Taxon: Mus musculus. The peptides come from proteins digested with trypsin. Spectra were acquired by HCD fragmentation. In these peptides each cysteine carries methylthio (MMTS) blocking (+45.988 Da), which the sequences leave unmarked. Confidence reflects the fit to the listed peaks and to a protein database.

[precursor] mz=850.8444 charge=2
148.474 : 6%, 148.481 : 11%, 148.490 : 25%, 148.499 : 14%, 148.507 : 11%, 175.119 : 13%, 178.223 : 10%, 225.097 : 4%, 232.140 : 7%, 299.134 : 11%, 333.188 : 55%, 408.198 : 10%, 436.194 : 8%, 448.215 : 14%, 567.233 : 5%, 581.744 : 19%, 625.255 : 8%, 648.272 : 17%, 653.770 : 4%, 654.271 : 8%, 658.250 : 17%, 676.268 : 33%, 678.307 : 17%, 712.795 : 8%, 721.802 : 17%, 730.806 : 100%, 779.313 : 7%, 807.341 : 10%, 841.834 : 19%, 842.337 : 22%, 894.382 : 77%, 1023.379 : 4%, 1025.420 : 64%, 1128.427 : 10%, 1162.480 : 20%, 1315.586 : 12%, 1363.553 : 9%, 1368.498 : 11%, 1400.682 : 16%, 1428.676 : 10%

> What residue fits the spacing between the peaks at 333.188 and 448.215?
The distance between the peaks is 115.027, which fits the residue mass of aspartate (D), 115.027.

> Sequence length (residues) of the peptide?
It has 16 residues.

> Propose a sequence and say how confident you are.
[Gln->pyro-Glu]-QEPGGSHMSETEDTGR
Chance of being right: 0.99

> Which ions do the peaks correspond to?
175.119 (y1) | 225.097 (SH internal) | 232.140 (y2) | 299.134 (PGGS internal) | 333.188 (y3) | 436.194 (PGGSH internal) | 448.215 (y4) | 567.233 (PGGSHM internal) | 581.744 (y10++) | 625.255 (y11++) | 648.272 (a7) | 653.770 (y12++) | 676.268 (b7) | 678.307 (y6) | 721.802 (y14-H2O++) | 730.806 (y14++) | 807.341 (y7) | 841.834 (precursor-H2O++) | 842.337 (precursor-NH3++) | 894.382 (y8) | 1023.379 (b10) | 1025.420 (y9) | 1162.480 (y10) | 1363.553 (y13) | 1368.498 (b13)

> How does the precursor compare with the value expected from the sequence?
The expected m/z is 850.8445, making the error -0.1 ppm.

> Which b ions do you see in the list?
b7, b10 and b13.